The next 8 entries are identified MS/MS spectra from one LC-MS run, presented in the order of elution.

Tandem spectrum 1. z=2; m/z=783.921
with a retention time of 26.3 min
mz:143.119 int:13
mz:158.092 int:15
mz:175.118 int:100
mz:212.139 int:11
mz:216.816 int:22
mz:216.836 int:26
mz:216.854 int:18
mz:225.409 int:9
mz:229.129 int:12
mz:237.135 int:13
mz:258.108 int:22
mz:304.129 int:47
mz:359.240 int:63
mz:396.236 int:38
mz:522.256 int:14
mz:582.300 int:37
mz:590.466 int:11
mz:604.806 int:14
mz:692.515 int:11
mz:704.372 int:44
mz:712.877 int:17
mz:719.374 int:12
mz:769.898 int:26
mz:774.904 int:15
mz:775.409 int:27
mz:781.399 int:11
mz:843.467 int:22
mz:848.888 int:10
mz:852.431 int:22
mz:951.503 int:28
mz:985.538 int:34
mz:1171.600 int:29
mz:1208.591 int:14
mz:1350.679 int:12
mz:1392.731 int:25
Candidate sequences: {"AAPRGEAAGAVQELAR": "99%"}
Identified fragments: [(175.118, "y1"), (359.240, "y3"), (843.467, "y8"), (985.538, "y10"), (1171.600, "y12"), (712.877, "y14²⁺"), (396.236, "b4"), (582.300, "b6"), (781.399, "b9"), (852.431, "b10"), (951.503, "b11"), (1208.591, "b13"), (604.806, "b13²⁺"), (1392.731, "b15"), (158.092, "y1-NH3"), (229.129, "y2-NH3"), (704.372, "y14-NH3²⁺"), (212.139, "a3"), (774.904, "precursor-H2O²⁺"), (775.409, "precursor-NH3²⁺"), (258.108, "internal QE")]

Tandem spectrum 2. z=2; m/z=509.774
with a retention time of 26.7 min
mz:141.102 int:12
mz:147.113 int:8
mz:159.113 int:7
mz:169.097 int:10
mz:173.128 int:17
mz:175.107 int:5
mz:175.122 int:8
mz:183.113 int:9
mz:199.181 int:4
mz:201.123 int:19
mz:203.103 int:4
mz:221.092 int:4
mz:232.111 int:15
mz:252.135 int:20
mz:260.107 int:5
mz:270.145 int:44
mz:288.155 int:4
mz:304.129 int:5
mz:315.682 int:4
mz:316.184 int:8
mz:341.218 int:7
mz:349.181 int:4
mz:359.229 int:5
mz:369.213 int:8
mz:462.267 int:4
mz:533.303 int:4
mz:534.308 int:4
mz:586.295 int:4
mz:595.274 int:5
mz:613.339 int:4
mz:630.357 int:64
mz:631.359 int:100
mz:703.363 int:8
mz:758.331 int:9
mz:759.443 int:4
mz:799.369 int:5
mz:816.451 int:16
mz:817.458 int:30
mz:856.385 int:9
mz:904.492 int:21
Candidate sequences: {"TTLEQDLAK": "90%"}
Identified fragments: [(147.113, "y1"), (703.363, "y6"), (816.451, "y7"), (203.103, "b2"), (316.184, "b3"), (201.123, "y2-NH3"), (175.107, "a2")]

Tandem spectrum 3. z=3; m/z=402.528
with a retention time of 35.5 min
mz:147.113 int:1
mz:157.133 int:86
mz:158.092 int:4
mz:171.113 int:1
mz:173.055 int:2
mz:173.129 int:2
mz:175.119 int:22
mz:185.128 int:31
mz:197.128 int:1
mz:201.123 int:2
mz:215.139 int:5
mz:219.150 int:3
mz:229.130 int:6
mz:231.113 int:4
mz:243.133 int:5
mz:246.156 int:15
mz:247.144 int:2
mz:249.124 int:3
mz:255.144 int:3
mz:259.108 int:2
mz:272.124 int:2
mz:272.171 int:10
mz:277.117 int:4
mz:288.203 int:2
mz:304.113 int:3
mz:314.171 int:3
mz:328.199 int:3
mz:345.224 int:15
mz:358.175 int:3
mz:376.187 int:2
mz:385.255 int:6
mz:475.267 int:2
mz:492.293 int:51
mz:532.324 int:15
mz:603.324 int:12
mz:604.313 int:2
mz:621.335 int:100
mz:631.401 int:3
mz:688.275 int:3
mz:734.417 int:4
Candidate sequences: {"WRDDDFVPR": "90%"}
Identified fragments: [(175.119, "y1"), (272.171, "y2"), (688.275, "b5"), (158.092, "y1-NH3"), (255.144, "y2-NH3")]
Probable second peptide in the scan: ALEFVAR [z=2] - b2 185.128, y2 246.156, b3 314.171, y3 345.224, y4 492.293, y5 621.335, y6 734.417

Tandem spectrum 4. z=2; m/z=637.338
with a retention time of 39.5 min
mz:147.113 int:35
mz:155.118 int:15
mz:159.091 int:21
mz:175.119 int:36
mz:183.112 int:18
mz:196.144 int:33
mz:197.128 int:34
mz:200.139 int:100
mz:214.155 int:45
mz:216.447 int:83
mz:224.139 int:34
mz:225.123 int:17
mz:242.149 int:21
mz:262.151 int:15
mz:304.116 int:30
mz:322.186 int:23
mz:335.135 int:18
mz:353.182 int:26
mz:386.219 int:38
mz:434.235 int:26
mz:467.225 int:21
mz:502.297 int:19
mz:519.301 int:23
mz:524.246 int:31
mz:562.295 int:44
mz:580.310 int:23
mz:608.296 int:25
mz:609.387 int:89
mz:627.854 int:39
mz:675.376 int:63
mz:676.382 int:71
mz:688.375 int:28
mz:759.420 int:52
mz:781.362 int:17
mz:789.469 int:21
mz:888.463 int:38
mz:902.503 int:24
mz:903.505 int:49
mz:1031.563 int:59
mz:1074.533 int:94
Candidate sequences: {"AKWEAWNLQK": "99%"}
Identified fragments: [(147.113, "y1"), (502.297, "y4"), (688.375, "y5"), (759.420, "y6"), (888.463, "y7"), (1074.533, "y8"), (200.139, "b2"), (386.219, "b3"), (183.112, "b2-NH3"), (159.091, "imm. W")]

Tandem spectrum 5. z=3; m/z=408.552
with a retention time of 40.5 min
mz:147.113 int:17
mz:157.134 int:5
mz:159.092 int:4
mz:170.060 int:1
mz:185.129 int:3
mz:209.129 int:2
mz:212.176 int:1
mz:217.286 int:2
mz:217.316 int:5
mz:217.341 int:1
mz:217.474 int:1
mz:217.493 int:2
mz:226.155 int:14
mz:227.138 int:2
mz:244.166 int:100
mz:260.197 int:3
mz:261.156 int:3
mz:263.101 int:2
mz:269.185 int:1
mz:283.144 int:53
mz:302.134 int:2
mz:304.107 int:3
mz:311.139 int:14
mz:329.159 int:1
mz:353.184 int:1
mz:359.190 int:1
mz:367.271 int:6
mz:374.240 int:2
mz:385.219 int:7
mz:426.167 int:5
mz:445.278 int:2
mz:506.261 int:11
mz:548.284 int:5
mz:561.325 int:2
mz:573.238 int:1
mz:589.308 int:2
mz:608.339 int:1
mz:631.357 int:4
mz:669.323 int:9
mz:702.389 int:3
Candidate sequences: {"KPFDYQALNK": "90%"}
Identified fragments: [(147.113, "y1"), (261.156, "y2"), (374.240, "y3"), (445.278, "y4"), (226.155, "b2"), (209.129, "b2-NH3")]

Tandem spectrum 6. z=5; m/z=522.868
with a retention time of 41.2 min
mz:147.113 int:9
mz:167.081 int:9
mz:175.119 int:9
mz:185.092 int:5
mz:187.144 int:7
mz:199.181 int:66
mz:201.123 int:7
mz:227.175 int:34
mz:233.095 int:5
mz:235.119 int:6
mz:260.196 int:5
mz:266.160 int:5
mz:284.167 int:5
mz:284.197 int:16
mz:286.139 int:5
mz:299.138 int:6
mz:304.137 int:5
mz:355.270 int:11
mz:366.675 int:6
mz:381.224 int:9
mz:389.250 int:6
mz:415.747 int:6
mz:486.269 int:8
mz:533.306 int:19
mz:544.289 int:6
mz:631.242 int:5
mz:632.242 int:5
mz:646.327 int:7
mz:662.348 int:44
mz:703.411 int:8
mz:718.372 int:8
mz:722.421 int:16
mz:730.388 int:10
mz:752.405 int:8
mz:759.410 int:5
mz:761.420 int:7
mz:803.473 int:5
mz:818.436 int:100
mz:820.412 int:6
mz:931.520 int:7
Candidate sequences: {"DRTLPFHSVIYHEDDIKYPHK": "90%"}
Identified fragments: [(147.113, "y1"), (381.224, "y3"), (544.289, "y4"), (486.269, "b4"), (730.388, "b6"), (266.160, "y2-H2O"), (820.412, "y13-NH3²⁺")]

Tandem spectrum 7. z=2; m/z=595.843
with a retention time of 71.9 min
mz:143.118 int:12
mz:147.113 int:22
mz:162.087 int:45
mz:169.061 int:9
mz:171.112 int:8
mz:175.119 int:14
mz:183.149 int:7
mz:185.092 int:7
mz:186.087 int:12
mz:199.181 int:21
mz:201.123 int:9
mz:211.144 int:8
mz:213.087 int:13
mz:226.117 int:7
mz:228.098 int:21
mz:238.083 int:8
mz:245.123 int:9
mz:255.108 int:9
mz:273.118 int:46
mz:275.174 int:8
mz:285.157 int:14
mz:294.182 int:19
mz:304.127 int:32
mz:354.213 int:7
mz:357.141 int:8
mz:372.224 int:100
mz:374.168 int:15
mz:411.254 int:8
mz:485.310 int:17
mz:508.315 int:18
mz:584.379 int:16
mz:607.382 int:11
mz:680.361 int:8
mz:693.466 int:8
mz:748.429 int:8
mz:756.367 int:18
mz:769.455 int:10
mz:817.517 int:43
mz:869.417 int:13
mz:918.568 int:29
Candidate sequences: {"LVPVPSPEPQK": "90%"}
Identified fragments: [(147.113, "y1"), (275.174, "y2"), (372.224, "y3"), (354.213, "y3-H2O")]

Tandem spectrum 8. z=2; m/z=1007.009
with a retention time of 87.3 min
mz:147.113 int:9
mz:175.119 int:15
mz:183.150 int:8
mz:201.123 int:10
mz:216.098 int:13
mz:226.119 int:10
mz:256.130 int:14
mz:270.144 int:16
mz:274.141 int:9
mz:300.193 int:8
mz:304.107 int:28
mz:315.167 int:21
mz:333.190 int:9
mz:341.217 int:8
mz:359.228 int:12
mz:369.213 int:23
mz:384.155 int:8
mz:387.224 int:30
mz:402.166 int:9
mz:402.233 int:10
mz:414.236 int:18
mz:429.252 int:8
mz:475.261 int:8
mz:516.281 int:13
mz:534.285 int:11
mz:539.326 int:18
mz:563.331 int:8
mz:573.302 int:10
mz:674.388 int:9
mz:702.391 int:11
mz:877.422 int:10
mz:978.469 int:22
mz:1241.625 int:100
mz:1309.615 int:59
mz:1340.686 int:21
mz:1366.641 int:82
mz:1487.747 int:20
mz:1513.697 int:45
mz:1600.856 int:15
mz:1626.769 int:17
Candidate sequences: {"ISSVLFGPAYTC(cam)LEAATGR": "99%"}
Identified fragments: [(175.119, "y1"), (333.190, "y3"), (475.261, "y5"), (877.422, "y8"), (978.469, "y9"), (1309.615, "y12"), (1366.641, "y13"), (1513.697, "y14"), (1626.769, "y15"), (201.123, "b2"), (387.224, "b4"), (270.144, "b3-H2O"), (369.213, "b4-H2O"), (359.228, "a4"), (226.119, "internal GPA"), (256.130, "internal SSV-H2O"), (274.141, "internal SSV"), (300.193, "internal SVL")]

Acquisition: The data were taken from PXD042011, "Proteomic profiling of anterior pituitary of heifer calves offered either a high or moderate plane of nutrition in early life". Organism: Bos taurus. Sample conditions: material: anterior pituitary; time: 21 weeks of age. enzyme=trypsin. Mass spectrometer Q Exactive HF, fragmentation HCD.